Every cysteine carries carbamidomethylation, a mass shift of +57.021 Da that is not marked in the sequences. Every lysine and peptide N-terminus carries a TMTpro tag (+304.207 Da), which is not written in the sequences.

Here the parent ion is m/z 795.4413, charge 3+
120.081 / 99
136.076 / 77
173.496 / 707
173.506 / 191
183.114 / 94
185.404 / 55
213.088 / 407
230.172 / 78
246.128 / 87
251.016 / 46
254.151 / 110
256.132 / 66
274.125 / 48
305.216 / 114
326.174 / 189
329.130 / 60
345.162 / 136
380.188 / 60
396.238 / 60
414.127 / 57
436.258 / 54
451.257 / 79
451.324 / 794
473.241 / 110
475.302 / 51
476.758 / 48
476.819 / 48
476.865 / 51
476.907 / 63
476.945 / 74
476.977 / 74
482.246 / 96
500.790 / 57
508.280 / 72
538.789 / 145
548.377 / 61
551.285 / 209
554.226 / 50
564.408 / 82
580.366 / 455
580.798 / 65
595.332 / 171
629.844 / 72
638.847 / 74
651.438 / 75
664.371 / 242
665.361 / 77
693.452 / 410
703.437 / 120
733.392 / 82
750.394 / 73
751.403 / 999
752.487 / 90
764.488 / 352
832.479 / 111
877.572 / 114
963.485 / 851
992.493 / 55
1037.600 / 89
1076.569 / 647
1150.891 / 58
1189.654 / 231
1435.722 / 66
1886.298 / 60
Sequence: MDLSPDLISACLALEK (prob. 99%)
Elemental formula: C92[13C]14H180N20[15N]4O32S2
Calculated mass: 2383.2988 Da
Error: +1.4 ppm
Bond coverage: 13 of 15
Neutral mass: 2383.302 Da
Peak identities: {"751.403": "b4", "963.485": "b6", "451.324": "y1", "1076.569": "b7", "580.366": "y2", "693.452": "y3", "213.088": "int PD", "764.488": "y4", "664.371": "b3", "1189.654": "b8", "551.285": "b2", "326.174": "int PDL", "345.162": "int ACL", "877.572": "y5", "305.216": "tag ion", "1037.600": "y6", "246.128": "int CL-CO", "733.392": "b4-H2O", "436.258": "b1", "274.125": "int CL"}

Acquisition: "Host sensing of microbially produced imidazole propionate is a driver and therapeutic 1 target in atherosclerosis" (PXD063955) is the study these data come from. The sample analysed here came from Mus musculus. The protease used was trypsin. Fragment spectra were generated by HCD and measured on Orbitrap Fusion.